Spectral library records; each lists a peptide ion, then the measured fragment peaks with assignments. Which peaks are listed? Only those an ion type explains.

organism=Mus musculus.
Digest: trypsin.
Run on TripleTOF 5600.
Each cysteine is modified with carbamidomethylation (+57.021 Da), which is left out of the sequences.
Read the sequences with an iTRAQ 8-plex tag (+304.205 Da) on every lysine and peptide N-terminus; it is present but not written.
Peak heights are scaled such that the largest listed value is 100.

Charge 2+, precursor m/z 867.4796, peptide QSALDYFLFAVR
136.07 22 imm Y
158.09 30 y1-NH3
175.12 60 y1
305.21 22 intact tag
433.27 100 b1
520.29 36 b2
591.33 27 b3
819.45 87 b5
915.50 85 y7
982.51 30 b6
1030.53 30 y8
1129.57 30 b7
1143.61 58 y9
1214.65 25 y10
1242.67 31 b8
1301.68 88 y11
Est. probability: 0.99

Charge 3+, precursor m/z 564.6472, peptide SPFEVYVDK
136.08 73 imm Y
245.13 8 internal PF
305.21 12 intact tag
364.25 4 a1
374.17 13 internal PFE
392.24 75 b1
451.32 51 y1
461.31 7 a2
471.28 4 b2-H2O
489.30 4 b2
520.29 7 y6-NH3(2+)
566.34 47 y2
608.38 10 a3
636.37 29 b3
665.42 18 y3
737.41 16 a4
747.39 5 b4-H2O
765.41 100 b4
828.48 13 y4
864.48 32 b5
1027.55 6 b6
Est. probability: 0.90

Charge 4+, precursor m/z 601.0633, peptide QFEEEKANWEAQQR
102.06 10 imm E
159.09 26 imm W
175.12 23 y1
277.12 9 internal FE
286.15 11 y2-NH3
303.18 9 y2
305.21 41 intact tag
405.27 8 a1
431.24 11 y3
433.27 100 b1
485.25 5 y4-NH3
502.27 54 y4
552.35 7 a2
562.35 11 internal EK
563.30 5 b2-NH3
580.34 19 b2
631.32 45 y5
691.38 5 b3-H2O
709.39 16 b3
817.38 23 y6
838.43 9 b4
931.44 13 y7
967.49 7 b5
1002.48 11 y8
1399.77 10 b6
1470.80 5 b7
1584.83 10 b8
1692.87 5 y11
Est. probability: 0.99

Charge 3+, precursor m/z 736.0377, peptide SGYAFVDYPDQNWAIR
136.08 56 imm Y
158.09 8 y1-NH3
159.09 6 imm W
175.12 27 y1
213.09 9 internal PD
288.20 7 y2
305.21 12 intact tag
358.13 5 internal DQN
359.24 11 y3
392.24 18 b1
431.25 6 b2-H2O
449.26 25 b2
455.19 9 internal PDQN
545.33 10 y4
584.33 29 a3
612.33 67 b3
655.36 15 a4
659.37 9 y5
683.36 100 b4
770.39 9 y6-NH3
787.41 42 y6
802.43 20 a5
830.43 47 b5
902.45 36 y7
929.51 6 b6
999.50 8 y8
1044.52 38 b7
1162.57 19 y9
1207.59 6 b8
1277.60 20 y10
Est. probability: 0.90

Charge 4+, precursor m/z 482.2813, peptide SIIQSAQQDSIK
101.07 6 imm Q
305.21 15 intact tag
392.24 42 b1
451.32 100 y1
477.33 7 a2
487.32 11 b2-H2O
505.32 50 b2
564.41 6 y2
618.41 20 b3
651.44 10 y3
833.49 6 b5
Est. probability: 0.99